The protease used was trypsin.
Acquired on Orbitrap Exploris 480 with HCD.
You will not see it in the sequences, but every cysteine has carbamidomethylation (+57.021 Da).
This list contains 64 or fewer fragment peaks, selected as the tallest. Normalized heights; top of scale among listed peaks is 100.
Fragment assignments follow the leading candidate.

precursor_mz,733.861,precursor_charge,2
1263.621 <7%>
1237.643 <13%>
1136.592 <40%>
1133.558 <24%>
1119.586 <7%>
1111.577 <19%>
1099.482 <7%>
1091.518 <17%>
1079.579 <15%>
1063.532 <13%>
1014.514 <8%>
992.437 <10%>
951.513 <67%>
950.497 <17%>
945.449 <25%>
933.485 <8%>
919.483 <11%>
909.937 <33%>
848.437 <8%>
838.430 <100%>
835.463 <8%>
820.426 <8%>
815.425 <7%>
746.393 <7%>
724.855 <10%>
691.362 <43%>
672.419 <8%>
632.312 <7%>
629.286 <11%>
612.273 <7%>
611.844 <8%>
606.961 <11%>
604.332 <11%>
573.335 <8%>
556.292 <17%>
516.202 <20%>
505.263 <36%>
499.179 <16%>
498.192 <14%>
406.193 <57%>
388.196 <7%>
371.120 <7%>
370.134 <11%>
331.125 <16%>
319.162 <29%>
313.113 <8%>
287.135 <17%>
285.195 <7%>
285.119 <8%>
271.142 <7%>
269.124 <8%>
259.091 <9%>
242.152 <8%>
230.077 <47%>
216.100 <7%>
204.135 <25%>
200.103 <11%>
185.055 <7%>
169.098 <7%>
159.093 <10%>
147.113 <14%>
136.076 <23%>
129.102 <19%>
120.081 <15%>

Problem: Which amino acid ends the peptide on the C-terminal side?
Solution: K (lysine).

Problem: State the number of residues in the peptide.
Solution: A total of 14 residues.

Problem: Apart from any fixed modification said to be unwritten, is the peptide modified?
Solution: Affirmative: deamidation on N12.

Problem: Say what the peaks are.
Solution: imm F 120.081 | y1-H2O 129.102 | y1 147.113 | y2 204.135 | internal NT 216.100 | b2 230.077 | internal QI 242.152 | internal TGQ-H2O 269.124 | internal TGQ 287.135 | b3-H2O 313.113 | y3 319.162 | b3 331.125 | b4-H2O 370.134 | b4-NH3 371.120 | y4 406.193 | b5-H2O 498.192 | b5-NH3 499.179 | y5 505.263 | b5 516.202 | y6 604.332 | b6 629.286 | y7 691.362 | parent-H2O++ 724.855 | y8-H2O 820.426 | y8 838.430 | y9 951.513 | y10 1079.579 | y11 1136.592 | y12 1237.643

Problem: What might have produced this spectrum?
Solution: DNTGQIFSVVSN[Deamidated]GK - 99%

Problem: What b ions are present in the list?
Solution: b2, b3, b5 and b6.

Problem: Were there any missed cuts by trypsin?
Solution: No missed sites.